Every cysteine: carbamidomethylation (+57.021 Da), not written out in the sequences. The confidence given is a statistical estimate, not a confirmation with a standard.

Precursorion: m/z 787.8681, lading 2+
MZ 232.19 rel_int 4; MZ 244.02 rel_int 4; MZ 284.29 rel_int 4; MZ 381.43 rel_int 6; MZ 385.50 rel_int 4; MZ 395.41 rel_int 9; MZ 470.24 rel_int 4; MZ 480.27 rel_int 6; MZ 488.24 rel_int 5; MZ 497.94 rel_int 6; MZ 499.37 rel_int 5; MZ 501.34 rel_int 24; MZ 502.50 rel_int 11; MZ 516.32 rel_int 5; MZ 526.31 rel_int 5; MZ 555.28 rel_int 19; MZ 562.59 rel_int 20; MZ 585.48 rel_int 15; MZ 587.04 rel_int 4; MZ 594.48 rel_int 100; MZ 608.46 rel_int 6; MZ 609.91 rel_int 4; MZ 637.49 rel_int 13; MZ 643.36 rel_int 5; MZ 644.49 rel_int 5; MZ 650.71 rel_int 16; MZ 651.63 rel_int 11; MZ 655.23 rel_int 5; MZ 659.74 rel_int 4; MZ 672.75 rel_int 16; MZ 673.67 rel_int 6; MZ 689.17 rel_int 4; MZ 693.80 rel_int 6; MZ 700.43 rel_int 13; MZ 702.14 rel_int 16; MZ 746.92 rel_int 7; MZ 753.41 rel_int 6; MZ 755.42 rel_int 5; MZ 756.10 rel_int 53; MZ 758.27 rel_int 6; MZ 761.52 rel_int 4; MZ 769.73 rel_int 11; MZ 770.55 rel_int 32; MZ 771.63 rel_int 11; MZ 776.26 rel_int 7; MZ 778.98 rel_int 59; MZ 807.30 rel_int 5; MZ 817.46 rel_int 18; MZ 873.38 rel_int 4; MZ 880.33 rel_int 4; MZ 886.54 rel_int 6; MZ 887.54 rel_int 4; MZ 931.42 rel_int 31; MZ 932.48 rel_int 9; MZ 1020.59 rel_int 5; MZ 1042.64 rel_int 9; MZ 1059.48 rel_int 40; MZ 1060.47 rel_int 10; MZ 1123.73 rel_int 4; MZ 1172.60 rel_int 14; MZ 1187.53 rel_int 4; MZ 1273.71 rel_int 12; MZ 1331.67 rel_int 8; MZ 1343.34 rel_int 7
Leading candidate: TSLTLQNDFCYGR, almost certain, 99%
Chemical formula: C67H103N19O23S
Monoisotopic mass: 1573.7195 Da
Mass error: +1.4 ppm
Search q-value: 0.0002
Observed mass: 1573.722 Da
Peak labels:
778.98 precursor-H2O 2+
1059.48 y8
931.42 y7
555.28 y4
817.46 y6
1172.60 y9
637.49 y10 2+
1273.71 y10
1060.47 y8 M+1
395.41 y3
932.48 y7 M+1
693.80 y11 2+
516.32 b5
644.49 b6
1020.59 b9
499.37 b5-NH3
232.19 y2
587.04 y9 2+
284.29 b3-H2O
873.38 b8

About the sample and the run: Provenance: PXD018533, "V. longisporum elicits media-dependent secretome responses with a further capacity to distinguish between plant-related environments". Species: Verticillium longisporum. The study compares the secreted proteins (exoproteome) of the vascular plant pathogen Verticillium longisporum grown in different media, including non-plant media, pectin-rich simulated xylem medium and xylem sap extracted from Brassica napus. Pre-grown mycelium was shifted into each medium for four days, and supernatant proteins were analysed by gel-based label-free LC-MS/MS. The sample: strain: Vl43; material: culture supernatant (exoproteome); medium: simulated xylem medium; time: 4 days in test medium after 4 days pre-culture. Proteolytic enzyme: trypsin. Acquisition details: instrument LTQ Orbitrap Velos, fragmentation CID. The fragment scans are low resolution (about ±0.5 m/z).